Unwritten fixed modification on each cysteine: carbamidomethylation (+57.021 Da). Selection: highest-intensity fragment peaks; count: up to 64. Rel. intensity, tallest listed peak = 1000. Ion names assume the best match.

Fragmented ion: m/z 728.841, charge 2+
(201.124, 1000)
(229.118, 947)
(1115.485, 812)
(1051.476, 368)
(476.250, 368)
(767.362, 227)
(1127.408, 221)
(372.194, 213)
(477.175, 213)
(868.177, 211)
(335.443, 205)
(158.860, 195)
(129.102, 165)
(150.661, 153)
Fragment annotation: 476.250 [y4], 767.362 [y6 +QY], 1115.485 [y9 +SNM[Oxidation]], 229.118 [b2 +EV], 129.102 [y1-18], 372.194 [y3-17], 1051.476 [y9-64], 201.124 [a2], 477.175 [int. SNM[Oxidation]Q]
Sequence: EVISNM[Oxidation]QYSQNK
Assignment confidence: 90%
Formula: C60H97N17O23S; Monoisotopic mass: 1455.6664 Da; Backbone bonds with an ion: 4 of 11; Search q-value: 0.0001; Protein: Protein argonaute-2-like (LOC113497680, A0A7E5VYF7); Location: 617-628; Species: Trichoplusia ni; Measured neutral mass: 1455.667 Da

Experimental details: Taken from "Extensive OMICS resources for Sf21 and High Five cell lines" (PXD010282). Species listed for the study: Spodoptera frugiperda and Trichoplusia ni. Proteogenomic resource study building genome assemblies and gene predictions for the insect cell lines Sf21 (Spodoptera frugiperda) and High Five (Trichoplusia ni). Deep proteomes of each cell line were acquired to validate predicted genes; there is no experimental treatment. The sample: strain: High Five; material: cells; extract: tryptic peptides, high pH reversed-phase prefractionated; method: MaxQuant Andromeda peak list, HCD FTMS. Proteins were cut into peptides with trypsin. Where isotope peaks gave a fragment's charge, it was converted to its singly charged m/z.